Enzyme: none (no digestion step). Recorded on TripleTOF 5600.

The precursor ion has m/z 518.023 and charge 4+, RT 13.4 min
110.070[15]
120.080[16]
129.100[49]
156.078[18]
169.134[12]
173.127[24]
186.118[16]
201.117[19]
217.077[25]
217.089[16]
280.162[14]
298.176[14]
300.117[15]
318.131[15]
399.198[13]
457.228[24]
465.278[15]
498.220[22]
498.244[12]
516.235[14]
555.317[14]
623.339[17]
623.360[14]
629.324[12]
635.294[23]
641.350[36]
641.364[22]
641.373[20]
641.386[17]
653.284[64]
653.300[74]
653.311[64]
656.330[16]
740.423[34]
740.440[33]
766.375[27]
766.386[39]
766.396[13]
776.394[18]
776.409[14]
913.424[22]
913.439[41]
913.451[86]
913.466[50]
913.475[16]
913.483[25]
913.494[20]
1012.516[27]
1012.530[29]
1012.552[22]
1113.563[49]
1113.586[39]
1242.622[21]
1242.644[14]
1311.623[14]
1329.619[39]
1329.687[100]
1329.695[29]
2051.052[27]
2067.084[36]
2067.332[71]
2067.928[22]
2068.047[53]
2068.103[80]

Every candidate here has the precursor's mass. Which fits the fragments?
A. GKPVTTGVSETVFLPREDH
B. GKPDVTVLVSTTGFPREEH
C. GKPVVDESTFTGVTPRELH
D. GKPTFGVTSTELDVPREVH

Pick A, GKPVTTGVSETVFLPREDH.

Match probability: 99%
Assignments: y7 at 913.451; y5 at 653.300; y9 at 1113.563; y6 at 766.386; y11 at 1329.619; b8 at 740.423; y8 at 1012.516; y7++ at 457.228; y5-H2O at 635.294; b7 at 641.364; y10 at 1242.622; y1 at 156.078; b2 at 186.118; immonium F at 120.080; y11-H2O++ at 656.330; internal-SET-H2O at 300.117; internal-SET at 318.131; immonium H at 110.070; b5-H2O at 465.278; y11-H2O at 1311.623; internal-PVT at 298.176; b7-H2O at 623.360; internal-PVTTGV at 555.317; internal-PVT-H2O at 280.162; y8-NH3++ at 498.244